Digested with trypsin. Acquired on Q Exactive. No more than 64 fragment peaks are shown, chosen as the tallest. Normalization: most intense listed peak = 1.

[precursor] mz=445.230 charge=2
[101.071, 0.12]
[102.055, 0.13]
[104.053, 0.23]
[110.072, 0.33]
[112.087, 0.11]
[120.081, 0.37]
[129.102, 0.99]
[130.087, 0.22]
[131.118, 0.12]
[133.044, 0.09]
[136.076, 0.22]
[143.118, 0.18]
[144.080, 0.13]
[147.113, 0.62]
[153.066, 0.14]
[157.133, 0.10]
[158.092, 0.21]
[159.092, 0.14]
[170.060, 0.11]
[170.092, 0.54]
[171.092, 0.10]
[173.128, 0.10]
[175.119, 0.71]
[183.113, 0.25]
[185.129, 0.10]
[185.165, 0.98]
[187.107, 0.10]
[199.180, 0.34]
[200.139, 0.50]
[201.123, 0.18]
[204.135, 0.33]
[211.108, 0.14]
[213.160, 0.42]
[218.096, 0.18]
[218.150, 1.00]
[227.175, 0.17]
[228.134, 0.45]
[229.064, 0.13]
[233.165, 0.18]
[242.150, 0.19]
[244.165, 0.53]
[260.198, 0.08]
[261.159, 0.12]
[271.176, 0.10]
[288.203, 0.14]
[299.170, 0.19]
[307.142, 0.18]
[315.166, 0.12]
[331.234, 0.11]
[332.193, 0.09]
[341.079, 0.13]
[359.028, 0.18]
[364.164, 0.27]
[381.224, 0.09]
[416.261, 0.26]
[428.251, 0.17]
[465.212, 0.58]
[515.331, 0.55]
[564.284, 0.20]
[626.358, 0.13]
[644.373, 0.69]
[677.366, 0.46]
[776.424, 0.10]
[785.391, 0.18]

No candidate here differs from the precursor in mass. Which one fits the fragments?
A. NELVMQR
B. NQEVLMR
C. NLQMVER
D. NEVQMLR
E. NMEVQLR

E; NMEVQLR.

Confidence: secure
Assigned peaks: y1 +R = 175.119, y2 +L = 288.203, y3 +Q = 416.261, y4 +V = 515.331, y5 +E = 644.373, y1-NH3 = 158.092, y2-NH3 = 271.176, y5-H2O = 626.358, b2-NH3 = 229.064, a2 = 218.096, imm. Q = 101.071, imm. E = 102.055, imm. M = 104.053, imm. R-NH3 = 112.087